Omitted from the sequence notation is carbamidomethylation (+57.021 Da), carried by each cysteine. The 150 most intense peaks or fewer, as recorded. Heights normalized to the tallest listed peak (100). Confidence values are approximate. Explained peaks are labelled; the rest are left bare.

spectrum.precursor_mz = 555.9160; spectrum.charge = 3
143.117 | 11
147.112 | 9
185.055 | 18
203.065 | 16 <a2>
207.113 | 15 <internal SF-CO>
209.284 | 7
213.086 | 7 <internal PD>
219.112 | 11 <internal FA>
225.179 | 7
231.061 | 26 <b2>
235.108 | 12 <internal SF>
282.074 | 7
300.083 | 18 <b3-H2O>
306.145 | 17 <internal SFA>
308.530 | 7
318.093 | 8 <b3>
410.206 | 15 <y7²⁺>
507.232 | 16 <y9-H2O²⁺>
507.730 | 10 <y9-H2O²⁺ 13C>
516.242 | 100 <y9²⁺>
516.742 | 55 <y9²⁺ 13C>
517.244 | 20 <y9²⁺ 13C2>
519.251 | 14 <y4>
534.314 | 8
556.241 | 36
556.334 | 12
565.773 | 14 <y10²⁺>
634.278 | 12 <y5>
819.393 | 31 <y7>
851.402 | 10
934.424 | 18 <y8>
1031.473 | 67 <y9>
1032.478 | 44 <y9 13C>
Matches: {"DDSFAVPDGKDENTR": "high, 99%"}
Calculated monoisotopic mass: 1664.7278 Da | Precursor mass error: -1.0 ppm | Explained intensity: 80% | Backbone bonds with an ion: 8 of 14 | Protein: Dicarboxylic amino acid permease (DIP5, P53388) | Location: 67-81 | Species: Saccharomyces cerevisiae | Observed mass: 1664.726 Da

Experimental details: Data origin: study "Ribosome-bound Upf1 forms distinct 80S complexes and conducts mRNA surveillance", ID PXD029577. Biological source: Saccharomyces cerevisiae. Peptides were generated by digestion with trypsin.